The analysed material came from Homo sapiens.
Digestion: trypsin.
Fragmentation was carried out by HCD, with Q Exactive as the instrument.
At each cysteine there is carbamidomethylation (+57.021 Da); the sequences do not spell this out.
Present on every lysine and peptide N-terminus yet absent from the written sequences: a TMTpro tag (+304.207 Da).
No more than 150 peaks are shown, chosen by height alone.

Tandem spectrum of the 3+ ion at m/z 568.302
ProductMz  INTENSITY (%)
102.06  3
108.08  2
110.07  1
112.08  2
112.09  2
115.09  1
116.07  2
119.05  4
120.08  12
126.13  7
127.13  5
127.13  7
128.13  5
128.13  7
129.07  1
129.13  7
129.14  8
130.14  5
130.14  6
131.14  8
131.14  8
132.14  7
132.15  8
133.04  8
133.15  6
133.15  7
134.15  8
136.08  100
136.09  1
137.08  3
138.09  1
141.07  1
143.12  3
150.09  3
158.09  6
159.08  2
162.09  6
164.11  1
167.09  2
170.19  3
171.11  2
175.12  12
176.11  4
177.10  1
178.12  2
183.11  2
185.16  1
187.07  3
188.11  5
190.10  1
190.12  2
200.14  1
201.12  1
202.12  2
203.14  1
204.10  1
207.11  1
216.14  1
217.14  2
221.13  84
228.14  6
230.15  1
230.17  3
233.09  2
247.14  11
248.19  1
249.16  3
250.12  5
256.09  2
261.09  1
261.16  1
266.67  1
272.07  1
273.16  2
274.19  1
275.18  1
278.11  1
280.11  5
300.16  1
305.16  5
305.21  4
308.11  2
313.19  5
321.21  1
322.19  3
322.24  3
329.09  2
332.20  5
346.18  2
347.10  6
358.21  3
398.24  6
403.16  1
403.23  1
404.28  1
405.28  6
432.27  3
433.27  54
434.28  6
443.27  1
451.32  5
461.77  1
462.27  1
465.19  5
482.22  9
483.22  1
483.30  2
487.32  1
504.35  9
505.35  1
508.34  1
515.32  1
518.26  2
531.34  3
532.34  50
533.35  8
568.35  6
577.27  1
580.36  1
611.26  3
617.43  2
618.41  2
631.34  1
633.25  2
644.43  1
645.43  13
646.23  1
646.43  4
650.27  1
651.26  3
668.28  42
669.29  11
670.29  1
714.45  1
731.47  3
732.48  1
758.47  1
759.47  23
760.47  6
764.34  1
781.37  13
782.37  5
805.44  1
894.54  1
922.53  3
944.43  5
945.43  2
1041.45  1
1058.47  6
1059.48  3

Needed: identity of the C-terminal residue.
Residue: arginine (R).

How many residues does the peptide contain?
It has 11 residues.

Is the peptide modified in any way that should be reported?
No, none to report.

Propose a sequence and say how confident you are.
1. QVLNYLGECFR	0.99

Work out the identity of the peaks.
175.12 (y1) | 322.19 (y2) | 482.22 (y3) | 611.26 (y4) | 668.28 (y5) | 781.37 (y6) | 944.43 (y7) | 1058.47 (y8) | 433.27 (b1) | 532.34 (b2) | 645.43 (b3) | 759.47 (b4) | 922.53 (b5) | 158.09 (y1-NH3) | 305.16 (y2-NH3) | 465.19 (y3-NH3) | 650.27 (y5-H2O) | 651.26 (y5-NH3) | 764.34 (y6-NH3) | 1041.45 (y8-NH3) | 577.27 (y9-H2O(2+)) | 515.32 (b2-NH3) | 405.28 (a1) | 504.35 (a2) | 617.43 (a3) | 731.47 (a4) | 894.54 (a5) | 143.12 (internal LG-CO) | 159.08 (internal GE-CO) | 171.11 (internal LG) | 187.07 (internal GE) | 250.12 (internal NY-CO) | 278.11 (internal NY) | 280.11 (internal CF-CO) | 300.16 (internal LGE) | 308.11 (internal CF) | 329.09 (internal GEC-H2O) | 347.10 (internal GEC) | 102.06 (imm(E)) | 112.09 (imm(R-NH3)) | 120.08 (imm(F)) | 133.04 (imm(C(cam))) | 136.08 (imm(Y)) | 305.21 (tag ion) | 126.13 (reporter) | 127.13 (reporter) | 127.13 (reporter) | 128.13 (reporter) | 128.13 (reporter) | 129.13 (reporter) | 129.14 (reporter) | 130.14 (reporter) | 130.14 (reporter) | 131.14 (reporter) | 131.14 (reporter) | 132.14 (reporter) | 132.15 (reporter) | 133.15 (reporter) | 133.15 (reporter) | 134.15 (reporter) | 137.08 (imm(Y)+i) | 434.28 (b1+i) | 483.22 (y3+i) | 505.35 (a2+i) | 533.35 (b2+i) | 646.43 (b3+i) | 669.29 (y5+i) | 670.29 (y5+2i) | 732.48 (a4+i) | 760.47 (b4+i) | 782.37 (y6+i) | 945.43 (y7+i) | 1059.48 (y8+i)

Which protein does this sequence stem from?
DNA-directed RNA polymerase I subunit RPA2 (POLR1B, Q9H9Y6), residues 299 to 309.

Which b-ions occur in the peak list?
b1, b2, b3, b4 and b5.

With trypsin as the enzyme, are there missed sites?
Missed cleavages: none.

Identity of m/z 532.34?
At m/z 532.34: b2, corresponding to the first 2 residues (QV), charge 1+.